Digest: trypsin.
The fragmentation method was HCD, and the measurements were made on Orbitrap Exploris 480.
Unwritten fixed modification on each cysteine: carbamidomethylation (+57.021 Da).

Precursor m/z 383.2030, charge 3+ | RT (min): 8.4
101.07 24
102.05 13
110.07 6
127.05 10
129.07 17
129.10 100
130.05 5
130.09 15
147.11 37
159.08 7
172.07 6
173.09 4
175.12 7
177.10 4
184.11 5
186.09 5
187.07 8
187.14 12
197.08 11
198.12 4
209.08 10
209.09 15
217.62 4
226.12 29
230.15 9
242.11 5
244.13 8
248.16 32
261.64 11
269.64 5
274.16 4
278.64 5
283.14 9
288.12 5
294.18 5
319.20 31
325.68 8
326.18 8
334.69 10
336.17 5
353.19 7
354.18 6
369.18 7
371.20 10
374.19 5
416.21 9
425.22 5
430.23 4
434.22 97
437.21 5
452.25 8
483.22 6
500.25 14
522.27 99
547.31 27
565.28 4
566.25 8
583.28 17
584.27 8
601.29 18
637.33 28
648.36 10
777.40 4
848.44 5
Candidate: GNKAETLDATK, confident, 99%
Modifications: none
Formula: C47H82N14O19
Mass error: -0.8 ppm
Explained intensity: 58%
Backbone bonds with an ion: 9 of 10
Protein match: Phosphate-binding protein (pstS, A0ABY3H6U9)
Organism: Streptomyces albidoflavus
Observed mass: 1146.587 Da
Order taken from the database: G1-N2
Peak assignments: 102.05 = E immonium, 129.10 = y1-H2O+, 130.09 = y1-NH3+, 147.11 = y1+, 159.08 = int(DA-CO), 172.07 = b2+, 173.09 = int(AT), 177.10 = b4-H2O++, 187.07 = int(DA), 217.62 = y4++, 230.15 = y2-H2O+, 242.11 = b5-NH3++, 248.16 = y2+, 274.16 = y5++, 283.14 = b3-NH3+, 288.12 = int(DAT), 319.20 = y3+, 353.19 = b4-H2O+, 354.18 = b4-NH3+, 371.20 = b4+, 416.21 = y4-H2O+, 430.23 = int(KAET), 434.22 = y4+, 483.22 = b5-NH3+, 500.25 = b5+, 547.31 = y5+, 583.28 = b6-H2O+, 584.27 = b6-NH3+, 601.29 = b6+, 648.36 = y6+, 777.40 = y7+, 848.44 = y8+